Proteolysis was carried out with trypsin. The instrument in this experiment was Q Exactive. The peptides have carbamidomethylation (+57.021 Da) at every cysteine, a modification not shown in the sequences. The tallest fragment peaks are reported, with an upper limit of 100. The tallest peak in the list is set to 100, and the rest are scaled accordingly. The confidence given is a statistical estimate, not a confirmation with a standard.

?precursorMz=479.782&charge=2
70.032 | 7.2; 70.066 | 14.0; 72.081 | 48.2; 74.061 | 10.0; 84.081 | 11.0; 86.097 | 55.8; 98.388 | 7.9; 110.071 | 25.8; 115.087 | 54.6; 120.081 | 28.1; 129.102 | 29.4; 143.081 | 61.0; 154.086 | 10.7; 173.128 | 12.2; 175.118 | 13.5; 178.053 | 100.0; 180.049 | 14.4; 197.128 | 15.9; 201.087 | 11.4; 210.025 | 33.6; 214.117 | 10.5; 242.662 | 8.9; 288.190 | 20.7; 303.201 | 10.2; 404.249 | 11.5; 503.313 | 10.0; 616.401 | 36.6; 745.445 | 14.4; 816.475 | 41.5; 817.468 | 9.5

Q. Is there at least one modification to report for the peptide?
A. No modification to report.

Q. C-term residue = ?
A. Lysine, written K.

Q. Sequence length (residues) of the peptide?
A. The peptide is 10 residues long.

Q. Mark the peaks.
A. 303.201 y3 | 404.249 y4 | 503.313 y5 | 616.401 y6 | 745.445 y7 | 816.475 y8 | 143.081 b2 | 214.117 b3 | 129.102 y1-18 | 115.087 a2 | 201.087 int(AE) | 72.081 imm. V | 74.061 imm. T | 84.081 imm. K-17 | 86.097 imm. L/I

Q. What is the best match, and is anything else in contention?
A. AAAELVTGVK - confident

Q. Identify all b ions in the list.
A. b2 and b3.